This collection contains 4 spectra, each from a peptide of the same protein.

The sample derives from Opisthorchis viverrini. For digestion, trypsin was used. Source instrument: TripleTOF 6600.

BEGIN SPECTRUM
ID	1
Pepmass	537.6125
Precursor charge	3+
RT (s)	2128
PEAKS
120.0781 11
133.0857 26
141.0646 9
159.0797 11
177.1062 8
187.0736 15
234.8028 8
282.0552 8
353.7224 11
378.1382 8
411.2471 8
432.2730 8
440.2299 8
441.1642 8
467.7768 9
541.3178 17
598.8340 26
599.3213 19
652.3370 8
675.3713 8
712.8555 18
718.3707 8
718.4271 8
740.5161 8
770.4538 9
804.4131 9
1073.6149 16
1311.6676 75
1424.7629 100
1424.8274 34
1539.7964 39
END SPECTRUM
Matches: {"ADLDDFIDVYLRR": "almost certain, 99%"}
Fragment matches:
mz,ion
1424.7629,y11
1311.6676,y10
1539.7964,y12
598.8340,y9^2
541.3178,y8^2
187.0736,b2
120.0781,F immonium
159.0797,a2
353.7224,y5^2
467.7768,y7^2
804.4131,y6-17
378.1382,int. DDF
411.2471,y6^2

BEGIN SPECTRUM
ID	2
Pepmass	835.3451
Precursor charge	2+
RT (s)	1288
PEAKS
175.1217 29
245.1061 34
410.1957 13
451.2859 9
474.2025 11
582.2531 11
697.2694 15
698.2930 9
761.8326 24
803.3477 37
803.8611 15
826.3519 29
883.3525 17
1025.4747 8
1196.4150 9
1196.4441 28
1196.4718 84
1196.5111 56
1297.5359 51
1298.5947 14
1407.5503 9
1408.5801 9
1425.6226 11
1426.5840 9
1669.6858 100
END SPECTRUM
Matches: {"M[Oxidation]PQTPSEWDEYDR": "almost certain, 99%"}
Fragment matches:
mz,ion
1669.6858,precursor
1196.4718,y9
1297.5359,y10
803.3477,precursor-64^2
175.1217,y1
826.3519,precursor-18^2
761.8326,y12^2
883.3525,y6
697.2694,y5
803.8611,precursor-64^2 isotope
474.2025,b4
582.2531,y4
1425.6226,y11
1408.5801,y11-17
1407.5503,y11-18

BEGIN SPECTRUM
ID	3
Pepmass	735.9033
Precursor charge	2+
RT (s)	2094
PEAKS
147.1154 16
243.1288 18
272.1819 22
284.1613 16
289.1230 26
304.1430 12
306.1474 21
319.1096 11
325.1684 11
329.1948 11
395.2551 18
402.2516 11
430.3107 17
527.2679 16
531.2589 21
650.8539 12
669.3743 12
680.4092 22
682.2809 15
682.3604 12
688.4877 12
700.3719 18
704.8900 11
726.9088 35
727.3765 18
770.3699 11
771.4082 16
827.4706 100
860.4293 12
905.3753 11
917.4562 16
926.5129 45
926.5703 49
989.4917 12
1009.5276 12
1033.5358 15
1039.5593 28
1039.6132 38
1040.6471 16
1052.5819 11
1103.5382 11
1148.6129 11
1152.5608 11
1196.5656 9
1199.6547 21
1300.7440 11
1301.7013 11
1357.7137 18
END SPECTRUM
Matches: {"LGTC[Carbamidomethyl]LVFSYLAVK": "almost certain, 99%"}
Fragment matches:
mz,ion
827.4706,y7
926.5129,y8
1039.6132,y9
726.9088,precursor-18^2
680.4092,y6
1199.6547,y10
727.3765,precursor-17^2
1357.7137,y12
430.3107,y4
147.1154,y1
527.2679,b5-18
650.8539,y11^2
860.4293,b8-18
319.1096,int. GTC[Carbamidomethyl]
1300.7440,y11

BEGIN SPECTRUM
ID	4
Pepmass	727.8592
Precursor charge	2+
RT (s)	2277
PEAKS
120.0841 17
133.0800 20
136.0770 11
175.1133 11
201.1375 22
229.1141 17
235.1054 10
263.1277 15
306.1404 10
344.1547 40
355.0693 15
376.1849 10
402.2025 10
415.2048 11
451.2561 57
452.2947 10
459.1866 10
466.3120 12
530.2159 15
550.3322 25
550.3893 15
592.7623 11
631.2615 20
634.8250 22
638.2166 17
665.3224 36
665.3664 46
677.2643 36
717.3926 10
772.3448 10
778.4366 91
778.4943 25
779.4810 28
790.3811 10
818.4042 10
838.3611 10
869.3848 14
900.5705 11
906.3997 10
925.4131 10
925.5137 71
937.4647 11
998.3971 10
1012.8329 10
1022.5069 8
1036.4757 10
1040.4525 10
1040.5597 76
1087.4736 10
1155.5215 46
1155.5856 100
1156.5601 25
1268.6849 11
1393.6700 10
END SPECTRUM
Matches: {"ADLDDFIDVYLR": "almost certain, 99%"}
Fragment matches:
mz,ion
1155.5856,y9
778.4366,y6
1040.5597,y8
925.5137,y7
451.2561,y3
665.3664,y5
677.2643,b6
550.3322,y4
634.8250,y10^2
229.1141,int. DL
530.2159,b5
136.0770,Y immonium
175.1133,y1
1268.6849,y10
772.3448,b7-18
376.1849,int. DFI
790.3811,b7
1022.5069,y8-18

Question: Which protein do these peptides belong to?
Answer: Innexin (inx, A0A075A425).

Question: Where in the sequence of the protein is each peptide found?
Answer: MPQTPSEWDEYDR (88-100), LGTCLVFSYLAVK (659-671), ADLDDFIDVYLR (898-909), ADLDDFIDVYLRR (898-910).

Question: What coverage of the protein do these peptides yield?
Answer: 4% coverage, from 39 of 969 residues.